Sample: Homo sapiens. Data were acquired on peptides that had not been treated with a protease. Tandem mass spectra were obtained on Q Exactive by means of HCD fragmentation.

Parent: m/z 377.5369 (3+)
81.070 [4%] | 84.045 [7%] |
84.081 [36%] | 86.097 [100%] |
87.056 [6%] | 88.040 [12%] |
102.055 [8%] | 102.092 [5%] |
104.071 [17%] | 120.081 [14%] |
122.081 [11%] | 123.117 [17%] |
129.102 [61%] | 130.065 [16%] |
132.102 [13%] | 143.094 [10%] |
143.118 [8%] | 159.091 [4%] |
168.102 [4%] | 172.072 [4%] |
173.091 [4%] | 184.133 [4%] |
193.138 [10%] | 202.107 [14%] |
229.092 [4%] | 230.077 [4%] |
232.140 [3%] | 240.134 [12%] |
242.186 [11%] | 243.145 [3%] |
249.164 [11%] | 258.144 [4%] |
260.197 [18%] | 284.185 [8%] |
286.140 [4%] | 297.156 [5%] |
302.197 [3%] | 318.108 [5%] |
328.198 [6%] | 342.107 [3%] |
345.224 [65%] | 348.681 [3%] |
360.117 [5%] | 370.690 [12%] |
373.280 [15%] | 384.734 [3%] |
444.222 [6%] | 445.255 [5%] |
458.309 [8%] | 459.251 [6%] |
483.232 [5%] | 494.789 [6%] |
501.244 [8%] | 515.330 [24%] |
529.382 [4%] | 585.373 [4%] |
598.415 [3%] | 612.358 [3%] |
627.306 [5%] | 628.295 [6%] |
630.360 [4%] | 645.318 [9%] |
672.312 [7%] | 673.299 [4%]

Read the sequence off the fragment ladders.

With m/z 377.5369 and charge 3+, the precursor has a neutral mass of 1129.589 Da.

Reading the y ions from the C-terminus, with water plus a proton (19.018) as the start:
y1 132.102: +113.084 = L/I
y3 345.224: +213.122 = a mass that would fit G + R, or N + V
y4 458.309: +113.085 = L/I
y5 515.330: +57.021 = G
y6 630.360: +115.030 = D
Subtracting the last y ion from MH+: 500.24 = an unassigned stretch

Reading from the N-terminal end, the b series starts at a proton (1.007):
b2 258.144: +257.137 = a mass that would fit E + K, or R + T
b3 444.222: +186.078 = W
b4 501.244: +57.022 = G
b6 673.299: +172.055 = a mass that would fit D + G

So far the sequence reads [257.137]WGDGL[213.122]L, with masses in place of the unread parts. L is written for L/I.

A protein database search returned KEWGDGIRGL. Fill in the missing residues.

257.137: KE, 257.138 by calculation
213.122: RG, 213.123 by calculation
Calculated mass 1129.588 Da; observed 1129.589 Da.

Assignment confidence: 99%
Annotated peaks: 86.097: L/I immonium; 345.224: y3; 84.081: K-NH3 immonium; 515.330: y5; 132.102: y1; 240.134: b2-H2O; 88.040: D immonium; 501.244: b4; 458.309: y4; 102.055: E immonium; 84.045: E-H2O immonium; 328.198: y3-NH3; 444.222: b3; 483.232: b4-H2O; 286.140: internal DGI; 258.144: b2; 159.091: W immonium; 230.077: internal GDG; 673.299: b6; 630.360: y6